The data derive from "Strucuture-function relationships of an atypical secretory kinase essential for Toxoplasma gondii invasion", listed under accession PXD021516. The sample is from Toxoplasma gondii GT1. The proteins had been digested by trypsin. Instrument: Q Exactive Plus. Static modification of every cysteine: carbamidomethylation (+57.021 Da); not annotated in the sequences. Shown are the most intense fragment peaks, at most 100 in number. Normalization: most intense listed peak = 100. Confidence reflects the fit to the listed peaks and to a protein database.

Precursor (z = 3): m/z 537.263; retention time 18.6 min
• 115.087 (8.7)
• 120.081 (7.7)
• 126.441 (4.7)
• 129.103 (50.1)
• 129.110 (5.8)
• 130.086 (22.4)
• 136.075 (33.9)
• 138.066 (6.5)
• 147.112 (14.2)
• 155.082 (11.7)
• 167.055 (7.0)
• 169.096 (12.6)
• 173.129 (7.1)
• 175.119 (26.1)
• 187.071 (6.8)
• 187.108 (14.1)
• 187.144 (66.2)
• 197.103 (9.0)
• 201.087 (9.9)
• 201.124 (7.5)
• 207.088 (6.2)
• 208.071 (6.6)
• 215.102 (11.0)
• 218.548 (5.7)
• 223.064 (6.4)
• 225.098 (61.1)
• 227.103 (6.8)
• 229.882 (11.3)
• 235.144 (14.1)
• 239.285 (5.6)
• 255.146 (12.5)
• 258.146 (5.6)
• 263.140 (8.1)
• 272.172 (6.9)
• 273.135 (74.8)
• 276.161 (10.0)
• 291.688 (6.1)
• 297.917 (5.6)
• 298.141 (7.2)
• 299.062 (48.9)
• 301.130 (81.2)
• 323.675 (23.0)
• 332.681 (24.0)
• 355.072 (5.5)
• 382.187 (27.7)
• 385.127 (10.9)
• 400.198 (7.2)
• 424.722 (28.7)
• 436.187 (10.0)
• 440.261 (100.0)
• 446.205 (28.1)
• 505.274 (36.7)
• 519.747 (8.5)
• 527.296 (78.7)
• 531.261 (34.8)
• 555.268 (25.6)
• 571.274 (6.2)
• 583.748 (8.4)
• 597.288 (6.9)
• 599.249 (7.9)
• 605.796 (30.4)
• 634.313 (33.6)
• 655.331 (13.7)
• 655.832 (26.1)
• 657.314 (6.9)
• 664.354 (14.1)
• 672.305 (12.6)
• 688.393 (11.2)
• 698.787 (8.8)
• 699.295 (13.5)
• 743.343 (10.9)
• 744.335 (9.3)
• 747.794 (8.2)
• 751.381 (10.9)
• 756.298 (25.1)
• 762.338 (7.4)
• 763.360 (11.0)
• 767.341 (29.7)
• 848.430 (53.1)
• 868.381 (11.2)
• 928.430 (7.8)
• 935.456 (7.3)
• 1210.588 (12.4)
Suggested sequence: HYVTSSSPSHSPAPR, 99%
Chemical formula: C69H104N22O23
Cleavages seen: 11 of 14
Observed mass: 1608.767 Da
Stretches of unproven order: H1-Y2, P12-A13
Marked peaks:
440.261	y4
301.130	b2
527.296	y5
273.135	a2
225.098	SH internal
848.430	y8
531.261	parent-H2O^3
136.075	imm. Y
605.796	y12^2
424.722	y8^2
382.187	b3-H2O
175.119	y1
555.268	y11^2
332.681	y6^2
323.675	y6-H2O^2
235.144	YV-CO internal
664.354	y6
655.331	y13^2
169.096	PA internal
255.146	y2-NH3
1210.588	y12
751.381	y7
744.335	b7-H2O
197.103	SH-CO internal
263.140	YV internal
928.430	b9-H2O
201.124	VT internal
762.338	b7
935.456	y9
400.198	b3
173.129	VT-CO internal
272.172	y2
597.288	y12-NH3^2
207.088	SH-H2O internal